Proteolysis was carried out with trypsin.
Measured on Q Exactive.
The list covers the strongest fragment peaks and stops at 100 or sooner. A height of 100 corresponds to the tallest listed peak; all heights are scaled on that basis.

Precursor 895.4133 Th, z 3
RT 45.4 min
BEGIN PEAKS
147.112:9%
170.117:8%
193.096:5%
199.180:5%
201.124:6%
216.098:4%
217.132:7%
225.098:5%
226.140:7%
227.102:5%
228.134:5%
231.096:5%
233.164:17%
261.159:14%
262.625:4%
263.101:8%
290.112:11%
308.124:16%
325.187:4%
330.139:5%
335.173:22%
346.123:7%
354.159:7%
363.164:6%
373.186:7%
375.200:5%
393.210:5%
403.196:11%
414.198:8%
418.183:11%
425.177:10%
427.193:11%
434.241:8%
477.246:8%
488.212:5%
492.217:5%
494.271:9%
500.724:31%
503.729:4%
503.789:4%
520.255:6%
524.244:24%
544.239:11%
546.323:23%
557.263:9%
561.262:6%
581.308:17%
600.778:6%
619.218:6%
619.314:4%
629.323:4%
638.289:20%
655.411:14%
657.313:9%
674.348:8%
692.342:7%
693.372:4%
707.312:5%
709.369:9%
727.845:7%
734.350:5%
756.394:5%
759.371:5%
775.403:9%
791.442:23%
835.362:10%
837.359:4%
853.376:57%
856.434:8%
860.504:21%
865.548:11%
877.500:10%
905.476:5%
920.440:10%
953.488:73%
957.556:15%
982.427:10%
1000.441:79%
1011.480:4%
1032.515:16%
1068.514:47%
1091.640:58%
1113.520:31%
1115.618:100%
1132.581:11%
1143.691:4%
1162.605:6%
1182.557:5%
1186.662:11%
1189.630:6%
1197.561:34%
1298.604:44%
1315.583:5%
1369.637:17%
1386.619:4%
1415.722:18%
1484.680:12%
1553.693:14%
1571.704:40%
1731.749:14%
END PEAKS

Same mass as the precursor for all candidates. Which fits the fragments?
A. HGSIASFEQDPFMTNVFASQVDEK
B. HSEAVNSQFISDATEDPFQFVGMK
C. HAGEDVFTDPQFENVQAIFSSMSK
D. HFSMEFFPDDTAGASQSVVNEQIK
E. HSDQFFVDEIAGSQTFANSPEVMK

B, sequence HSEAVNSQFISDATEDPFQFVGMK. Series b and y, matched ions: 2 for A, 30 for B, 1 for C, 1 for D and 3 for E.

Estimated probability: 0.99
Fragment assignments:
147.112  y1
335.173  y3
434.241  y4
581.308  y5
709.369  y6
856.434  y7
953.488  y8
477.246  y8²⁺
1068.514  y9
1197.561  y10
1298.604  y11
1369.637  y12
1484.680  y13
1571.704  y14
225.098  b2
425.177  b4
524.244  b5
262.625  b5²⁺
638.289  b6
363.164  b7²⁺
853.376  b8
427.193  b8²⁺
1000.441  b9
500.724  b9²⁺
1113.520  b10
557.263  b10²⁺
600.778  b11²⁺
1315.583  b12
1386.619  b13
1731.749  b16
692.342  y6-NH3
1553.693  y14-H2O
707.312  b7-H2O
354.159  b7-H2O²⁺
835.362  b8-H2O
418.183  b8-H2O²⁺
982.427  b9-H2O
492.217  b9-NH3²⁺
1182.557  b11-H2O
201.124  internal IS
216.098  internal SQ
231.096  internal TE
330.139  internal NSQ
346.123  internal TED
373.186  internal PFQ
375.200  internal QFV
414.198  internal EAVN
488.212  internal DPFQ
520.255  internal PFQF
Probable co-eluting peptide: LFIDNAPLNPSIATFR [z=2] - b2 261.159, y4 494.271, b6 674.348, y7 791.442, y8 905.476, y10 1115.618, y13 1415.722